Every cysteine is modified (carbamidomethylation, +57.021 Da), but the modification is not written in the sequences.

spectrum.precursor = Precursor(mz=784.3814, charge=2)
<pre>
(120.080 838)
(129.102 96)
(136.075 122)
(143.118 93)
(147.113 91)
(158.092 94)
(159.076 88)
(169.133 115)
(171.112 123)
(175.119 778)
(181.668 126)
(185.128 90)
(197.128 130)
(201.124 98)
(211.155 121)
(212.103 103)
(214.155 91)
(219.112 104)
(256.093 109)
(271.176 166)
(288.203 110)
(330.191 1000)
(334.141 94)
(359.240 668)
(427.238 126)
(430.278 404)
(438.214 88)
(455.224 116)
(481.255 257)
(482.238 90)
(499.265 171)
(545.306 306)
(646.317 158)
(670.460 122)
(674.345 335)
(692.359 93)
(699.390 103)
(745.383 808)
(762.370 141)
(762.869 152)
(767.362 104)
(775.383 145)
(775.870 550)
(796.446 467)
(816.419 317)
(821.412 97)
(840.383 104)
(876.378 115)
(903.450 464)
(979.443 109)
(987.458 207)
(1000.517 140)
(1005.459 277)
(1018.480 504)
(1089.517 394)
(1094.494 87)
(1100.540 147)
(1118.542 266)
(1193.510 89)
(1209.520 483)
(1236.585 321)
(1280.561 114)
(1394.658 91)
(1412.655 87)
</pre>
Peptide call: RVTTCEEFADALR (0.99)
PTMs: only the fixed ones
Elemental formula: C65H106N20O23S
Precursor mass error: +1.4 ppm
Share of listed intensity explained: 34%
Backbone bonds with an ion: 7 of 12
Species: Mycobacterium tuberculosis
Observed mass: 1566.748 Da
Order taken from the database: R1-E6
Interpreted peaks:
- y1, 175.119
- y2, 288.203
- y3, 359.240
- y5, 545.306
- y7, 821.412
- b7, 876.378
- b9, 1094.494
- b10, 1209.520
- b11, 1280.561
- y1-NH3, 158.092
- y2-NH3, 271.176
- y10-H2O, 1193.510
- b8-H2O, 1005.459
- p-H2O++, 775.383
- p-NH3++, 775.870
- int FAD, 334.141
- imm(F), 120.080

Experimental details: Source organism: Mycobacterium tuberculosis H37Rv. Proteolysis was carried out with trypsin. The data come from Orbitrap Eclipse.